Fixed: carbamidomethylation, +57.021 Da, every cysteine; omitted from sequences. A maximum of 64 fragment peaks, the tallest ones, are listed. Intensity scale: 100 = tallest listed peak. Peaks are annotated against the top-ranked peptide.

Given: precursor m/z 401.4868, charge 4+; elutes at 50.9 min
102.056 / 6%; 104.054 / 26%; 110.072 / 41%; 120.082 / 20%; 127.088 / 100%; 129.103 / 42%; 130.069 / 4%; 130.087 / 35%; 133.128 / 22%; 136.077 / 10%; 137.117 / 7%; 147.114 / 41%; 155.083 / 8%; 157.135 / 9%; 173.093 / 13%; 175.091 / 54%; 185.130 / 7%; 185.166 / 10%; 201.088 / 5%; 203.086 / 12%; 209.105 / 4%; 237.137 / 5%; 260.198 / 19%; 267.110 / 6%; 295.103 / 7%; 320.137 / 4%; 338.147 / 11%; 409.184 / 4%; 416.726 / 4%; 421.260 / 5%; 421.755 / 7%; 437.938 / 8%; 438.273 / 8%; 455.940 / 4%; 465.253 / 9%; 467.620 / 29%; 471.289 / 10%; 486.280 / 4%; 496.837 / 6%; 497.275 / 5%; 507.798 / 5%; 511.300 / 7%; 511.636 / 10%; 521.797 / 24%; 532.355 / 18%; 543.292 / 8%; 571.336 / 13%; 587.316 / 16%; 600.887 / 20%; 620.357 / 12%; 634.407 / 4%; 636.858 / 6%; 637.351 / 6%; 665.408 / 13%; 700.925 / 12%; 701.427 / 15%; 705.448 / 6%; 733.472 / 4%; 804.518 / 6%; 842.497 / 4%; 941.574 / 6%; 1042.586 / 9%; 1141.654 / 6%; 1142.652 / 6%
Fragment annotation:
147.114	y1
260.198	y2
496.837	y9^2
532.355	y10^2
600.887	y11^2
665.408	y12^2
700.925	y13^2
467.620	y13^3
511.300	y14^3
203.086	b2
486.280	b14^3
129.103	y1-H2O
130.087	y1-NH3
175.091	a2
320.137	internal-AEH-H2O
338.147	internal-AEH
409.184	internal-AEHA
102.056	Imm-E
104.054	Imm-M
110.072	Imm-H
511.636	y14^3+i
701.427	y13^2+i
Leading candidate: AMAEHAGPRLPLVLK, 0.99
Modified residues: none
Formula: C72H123N21O18S
Precursor mass error: +6.6 ppm
Explained intensity: 49%
Cleavages seen: 8 of 14
Protein: Maestro heat-like repeat-containing protein family member 1 (MROH1, Q8NDA8)
Neutral mass: 1601.918 Da
Order not fixed by the main ion series: G7-V13

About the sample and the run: Sample species: Homo sapiens. Sample conditions: extract: whole proteome; method: triplex SILAC (light/medium/heavy), basic reversed-phase fractionation, Q Exactive; silac mix: light DMSO, medium lenalidomide 1 uM, heavy lenalidomide 10 uM; fraction: 16. The protease here was trypsin. Peptides were fragmented with HCD.